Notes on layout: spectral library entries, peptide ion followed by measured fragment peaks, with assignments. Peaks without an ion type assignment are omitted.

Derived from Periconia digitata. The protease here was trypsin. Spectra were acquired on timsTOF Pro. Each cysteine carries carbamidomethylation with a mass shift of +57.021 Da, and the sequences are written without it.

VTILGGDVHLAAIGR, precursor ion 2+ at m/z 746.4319
296.1930 3 b3-H2O
416.2580 2 y4
487.2980 2 y5
600.3750 2 y6
656.3550 2 b7
727.4300 2 a8
737.4330 12 y7
737.9200 1 parent-NH3^2
755.4200 1 b8
836.5030 3 y8
892.4820 2 b9
1005.5740 1 b10
1008.5530 8 y10
1065.5800 24 y11
1076.6169 2 b11
1178.6560 23 y12
1260.7200 1 b13
1291.7400 24 y13
1491.8540 100 parent
Chance of being right: 0.99